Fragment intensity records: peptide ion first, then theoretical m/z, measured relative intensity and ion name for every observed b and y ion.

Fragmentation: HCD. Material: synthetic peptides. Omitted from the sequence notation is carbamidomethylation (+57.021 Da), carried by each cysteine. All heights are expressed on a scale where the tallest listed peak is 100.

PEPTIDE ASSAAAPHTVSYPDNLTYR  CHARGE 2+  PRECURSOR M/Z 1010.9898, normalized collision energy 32
175.119   24 "y1"; 317.146   15 "b4";
388.183   38 "b5"; 459.220   12 "b6";
666.357   100 "y5"; 693.331   21 "b8";
733.357   23 "y12++"; 781.384   19 "y6";
781.884   30 "y13++"; 794.379   16 "b9";
817.402   15 "y14++"; 852.921   14 "y15++";
878.437   77 "y7"; 1041.500   25 "y8";
1128.532   52 "y9"; 1143.543   12 "b12";
1227.600   35 "y10"; 1328.648   60 "y11";
1465.707   22 "y12"; 1562.760   73 "y13";
1633.797   18 "y14"

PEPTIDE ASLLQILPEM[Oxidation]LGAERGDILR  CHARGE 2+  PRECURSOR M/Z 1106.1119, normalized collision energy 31
175.119   74 "y1"; 272.160   11 "b3";
288.203   10 "y2"; 385.245   24 "b4";
401.287   100 "y3"; 513.303   20 "b5";
573.336   8 "y5"; 623.832   13 "y11++";
626.387   32 "b6"; 729.437   21 "y6";
739.471   11 "b7"; 970.535   12 "y17++";
1472.753   14 "y13"; 1810.937   21 "b17"

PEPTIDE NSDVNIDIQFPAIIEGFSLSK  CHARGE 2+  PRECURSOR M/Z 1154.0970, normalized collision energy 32
147.113   9 "y1"; 202.082   99 "b2";
234.145   25 "y2"; 317.109   100 "b3";
347.229   11 "y3"; 416.178   52 "b4";
434.261   33 "y4"; 530.221   31 "b5";
581.329   22 "y5"; 638.351   64 "y6";
643.305   30 "b6"; 758.332   11 "b7";
767.393   44 "y7"; 871.416   5 "b8";
880.477   38 "y8"; 993.562   12 "y9";
999.474   3 "b9"; 1064.599   4 "y10";
1146.543   2 "b10"; 1161.651   75 "y11";
1308.720   27 "y12"; 1436.778   7 "y13";
1549.862   4 "y14"; 1664.889   8 "y15";
1777.974   1 "y16"

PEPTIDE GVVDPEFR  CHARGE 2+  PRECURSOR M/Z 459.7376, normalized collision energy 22
157.097   35 "b2"; 175.119   1 "y1";
256.166   16 "b3"; 274.645   32 "y4++";
322.187   5 "y2"; 332.158   3 "y5++";
371.193   10 "b4"; 381.693   17 "y6++";
451.230   3 "y3"; 548.283   100 "y4";
663.310   66 "y5"; 744.356   1 "b7";
762.378   80 "y6"

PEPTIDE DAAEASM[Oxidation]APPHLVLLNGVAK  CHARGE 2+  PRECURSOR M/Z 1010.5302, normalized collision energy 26
147.113   7 "y1"; 218.150   5 "y2";
258.108   4 "b3"; 374.240   5 "y4";
387.151   6 "b4"; 458.188   5 "b5";
488.283   5 "y5"; 601.367   6 "y6";
629.388   13 "y12++"; 692.256   6 "b7";
714.451   12 "y7"; 763.293   27 "b8";
781.940   14 "y15++"; 813.519   5 "y8";
817.458   31 "y16++"; 852.425   12 "b17++";
881.980   6 "y17++"; 917.498   5 "y18++";
953.017   14 "y19++"; 1160.715   7 "y11";
1257.768   100 "y12"; 1306.610   5 "b13";
1328.805   22 "y13"

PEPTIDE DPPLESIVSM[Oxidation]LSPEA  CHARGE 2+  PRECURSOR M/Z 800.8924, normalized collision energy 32
213.087   5 "b2"; 219.098   6 "y2";
310.140   4 "b3"; 316.150   100 "y3";
403.182   11 "y4"; 423.224   5 "b4";
552.266   7 "b5"; 639.298   4 "b6";
752.383   10 "b7"; 851.451   24 "b8";
938.483   7 "b9"; 1085.518   6 "b10";
1198.602   3 "b11"; 1285.634   7 "b12"

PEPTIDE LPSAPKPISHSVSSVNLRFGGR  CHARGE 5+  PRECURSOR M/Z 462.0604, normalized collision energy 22
211.144   14 "b2"; 297.684   8 "b6++";
343.534   4 "b10+++"; 369.213   6 "b4";
372.545   6 "b11+++"; 405.568   7 "b12+++";
410.233   6 "y7++"; 436.230   37 "y4";
459.767   5 "y8++"; 472.588   10 "y13+++";
501.599   7 "y14+++"; 503.283   20 "y9++";
514.798   10 "b10++"; 546.799   100 "y10++";
558.314   13 "b11++"; 571.645   72 "y16+++";
572.321   31 "b17+++"; 594.361   6 "b6";
596.333   20 "y11++"; 607.848   5 "b12++";
639.849   18 "y12++"; 646.694   17 "y18+++";
670.373   9 "y19+++"; 699.383   21 "y20+++";
856.963   4 "y16++"

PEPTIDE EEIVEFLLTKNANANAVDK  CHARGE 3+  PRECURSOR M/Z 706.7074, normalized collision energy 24
147.113   4 "y1"; 259.092   34 "b2";
262.140   4 "y2"; 361.208   2 "y3";
372.177   16 "b3"; 471.245   4 "b4";
522.775   9 "y10++"; 546.288   4 "y5";
573.299   24 "y11++"; 600.288   2 "b5";
617.325   11 "y6"; 629.841   35 "y12++";
686.383   38 "y13++"; 731.368   13 "y7";
747.356   2 "b6"; 751.398   10 "b13++";
759.917   65 "y14++"; 802.405   10 "y8";
824.439   100 "y15++"; 873.973   75 "y16++";
916.448   15 "y9"; 930.515   43 "y17++";
1145.591   4 "y11"; 1258.675   2 "y12"

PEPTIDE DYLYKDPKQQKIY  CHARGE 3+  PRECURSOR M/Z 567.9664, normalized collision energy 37
182.081   45 "y1"; 279.098   100 "b2";
295.165   18 "y2"; 392.182   51 "b3";
404.240   9 "y6++"; 423.260   12 "y3";
452.766   41 "y7++"; 551.319   9 "y4";
555.245   5 "b4"; 574.327   5 "y9++";
655.859   5 "y10++"; 679.377   8 "y5";
683.340   10 "b5"; 704.367   2 "b11++";
712.401   2 "y11++"; 798.367   47 "b6";
807.472   11 "y6"; 904.525   14 "y7";
1019.552   3 "y8"; 1147.647   2 "y9"

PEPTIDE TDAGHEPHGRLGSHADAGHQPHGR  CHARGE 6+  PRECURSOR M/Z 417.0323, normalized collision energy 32
175.119   4 "y1"; 217.082   5 "b2";
232.140   13 "y2"; 233.630   20 "y4++";
287.148   3 "y8+++"; 349.169   5 "y10+++";
366.188   10 "y6++"; 369.199   17 "y3";
394.699   8 "y7++"; 430.218   14 "y8++";
466.252   100 "y4"; 487.731   17 "y9++";
523.250   6 "y10++"; 551.609   5 "y16+++";
594.311   15 "y5"; 597.295   9 "y17+++";
629.646   14 "y18+++"; 788.391   3 "y7"

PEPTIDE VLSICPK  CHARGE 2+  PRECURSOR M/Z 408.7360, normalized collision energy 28
147.113   1 "y1"; 213.160   18 "b2";
244.166   24 "y2"; 300.192   1 "b3";
359.202   2 "y6++"; 404.196   15 "y3";
517.280   5 "y4"; 604.312   100 "y5";
717.396   25 "y6"

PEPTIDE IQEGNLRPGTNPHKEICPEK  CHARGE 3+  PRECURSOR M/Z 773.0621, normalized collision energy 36
147.113   45 "y1"; 242.150   51 "b2";
276.155   17 "y2"; 373.208   100 "y3";
533.239   41 "y4"; 569.290   23 "y9++";
646.323   21 "y5"; 707.863   17 "b13++";
775.365   33 "y6"; 973.997   38 "y17++";
1038.518   50 "y18++"; 1180.607   44 "b11"

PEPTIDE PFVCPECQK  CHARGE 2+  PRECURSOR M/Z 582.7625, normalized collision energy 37
147.113   8 "y1"; 245.128   94 "b2";
275.171   7 "y2"; 331.152   2 "y5++";
344.197   20 "b3"; 411.168   2 "y6++";
435.202   46 "y3"; 504.228   13 "b4";
601.280   1 "b5"; 661.297   100 "y5";
730.323   4 "b6"; 821.328   40 "y6";
920.396   20 "y7"; 1067.465   13 "y8"

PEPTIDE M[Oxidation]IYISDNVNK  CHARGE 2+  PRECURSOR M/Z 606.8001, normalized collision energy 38
147.113   24 "y1"; 261.127   66 "b2";
261.156   100 "y2"; 360.224   14 "y3";
424.190   78 "b3"; 474.267   39 "y4";
537.274   1 "b4"; 589.294   17 "y5";
676.326   73 "y6"; 789.410   33 "y7";
952.473   33 "y8"; 1065.557   3 "y9"